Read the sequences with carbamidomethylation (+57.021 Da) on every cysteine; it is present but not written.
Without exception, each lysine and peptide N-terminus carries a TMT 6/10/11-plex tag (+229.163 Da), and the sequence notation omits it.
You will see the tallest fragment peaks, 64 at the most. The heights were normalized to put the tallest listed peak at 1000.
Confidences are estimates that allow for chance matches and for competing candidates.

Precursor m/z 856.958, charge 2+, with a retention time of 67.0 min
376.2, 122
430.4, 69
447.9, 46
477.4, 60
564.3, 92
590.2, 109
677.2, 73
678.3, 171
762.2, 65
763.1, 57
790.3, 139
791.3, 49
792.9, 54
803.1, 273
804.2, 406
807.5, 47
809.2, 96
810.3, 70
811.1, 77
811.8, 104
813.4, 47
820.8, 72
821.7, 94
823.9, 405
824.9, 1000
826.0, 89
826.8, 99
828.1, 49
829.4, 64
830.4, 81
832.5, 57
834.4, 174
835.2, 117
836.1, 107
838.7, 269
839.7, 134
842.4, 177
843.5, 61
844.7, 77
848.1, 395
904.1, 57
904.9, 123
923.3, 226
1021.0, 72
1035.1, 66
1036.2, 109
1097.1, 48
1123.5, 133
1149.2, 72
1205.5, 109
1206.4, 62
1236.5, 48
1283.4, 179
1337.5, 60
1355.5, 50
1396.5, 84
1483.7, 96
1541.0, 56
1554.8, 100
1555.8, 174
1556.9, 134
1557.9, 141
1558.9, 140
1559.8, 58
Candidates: {"SLCSLNMNSTK": "99%"}
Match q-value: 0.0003 | Protein match: C-Maf-inducing protein (CMIP, Q8IY22) | Organism: Homo sapiens | Neutral mass: 1711.901 Da
Matched peaks:
376.2, 122 y1
430.4, 69 b2
447.9, 46 ?
477.4, 60 y2
564.3, 92 y3
590.2, 109 b3
677.2, 73 b4
678.3, 171 y4
762.2, 65 a5
763.1, 57 ?
790.3, 139 b5
791.3, 49 ?
792.9, 54 ?
803.1, 273 ?
804.2, 406 ?
807.5, 47 ?
809.2, 96 y5
810.3, 70 ?
811.1, 77 ?
811.8, 104 ?
813.4, 47 ?
820.8, 72 ?
821.7, 94 ?
823.9, 405 ?
824.9, 1000 ?
826.0, 89 ?
826.8, 99 ?
828.1, 49 ?
829.4, 64 ?
830.4, 81 ?
832.5, 57 ?
834.4, 174 ?
835.2, 117 ?
836.1, 107 ?
838.7, 269 ?
839.7, 134 ?
842.4, 177 ?
843.5, 61 ?
844.7, 77 ?
848.1, 395 parent-H2O++
904.1, 57 ?
904.9, 123 ?
923.3, 226 y6
1021.0, 72 ?
1035.1, 66 ?
1036.2, 109 y7
1097.1, 48 ?
1123.5, 133 y8
1149.2, 72 ?
1205.5, 109 ?
1206.4, 62 ?
1236.5, 48 b9
1283.4, 179 y9
1337.5, 60 b10
1355.5, 50 ?
1396.5, 84 y10
1483.7, 96 ?
1541.0, 56 ?
1554.8, 100 ?
1555.8, 174 ?
1556.9, 134 ?
1557.9, 141 ?
1558.9, 140 ?
1559.8, 58 ?

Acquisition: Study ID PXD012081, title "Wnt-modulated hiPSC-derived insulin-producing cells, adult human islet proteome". Species sampled: Homo sapiens. Recorded for this sample: run type: fraction series; material: hiPSC-derived pancreatic endocrine cells and adult pancreatic islets (mixed in TMT pool); extract: basic pH reversed-phase peptide fraction. enzyme=trypsin. Mass spectrometer: Orbitrap Fusion. Fragmentation method: CID. Low-resolution MS/MS; allow 0.5 m/z on fragment masses.